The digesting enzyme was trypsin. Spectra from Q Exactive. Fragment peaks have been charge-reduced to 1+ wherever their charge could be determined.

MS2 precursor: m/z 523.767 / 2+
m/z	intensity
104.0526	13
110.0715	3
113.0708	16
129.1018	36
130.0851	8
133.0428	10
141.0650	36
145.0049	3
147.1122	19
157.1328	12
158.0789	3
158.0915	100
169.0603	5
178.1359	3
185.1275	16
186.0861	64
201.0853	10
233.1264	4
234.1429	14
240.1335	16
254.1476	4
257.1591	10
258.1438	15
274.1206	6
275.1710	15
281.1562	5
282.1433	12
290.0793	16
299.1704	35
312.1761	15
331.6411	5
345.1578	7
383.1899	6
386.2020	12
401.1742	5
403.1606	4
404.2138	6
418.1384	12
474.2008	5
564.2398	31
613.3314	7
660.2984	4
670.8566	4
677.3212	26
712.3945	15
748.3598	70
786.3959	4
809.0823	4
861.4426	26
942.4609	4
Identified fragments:
147.1122  y1
275.1710  y2
404.2138  y3
564.2398  y4
677.3212  y5
748.3598  y6
861.4426  y7
186.0861  b2
299.1704  b3
129.1018  y1-H2O
130.0851  y1-NH3
257.1591  y2-H2O
258.1438  y2-NH3
386.2020  y3-H2O
660.2984  y5-NH3
169.0603  b2-NH3
281.1562  b3-H2O
282.1433  b3-NH3
158.0915  a2
157.1328  int. AI-CO
185.1275  int. AI
274.1206  int. LC(+57.02)
290.0793  int. C(+57.02)E
345.1578  int. ALC(+57.02)
403.1606  int. LC(+57.02)E
418.1384  int. C(+57.02)EQ
474.2008  int. ALC(+57.02)E
133.0428  immonium C(cam)
ID: NAIALC(+57.02)EQK (confident, 99%)
Modified residues: carbamidomethylation on C6 | Molecular formula: C43H75N13O15S | Monoisotopic mass: 1045.5226 Da | Backbone bonds with an ion: 7 of 8 | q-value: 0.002 | Measured neutral mass: 1045.519 Da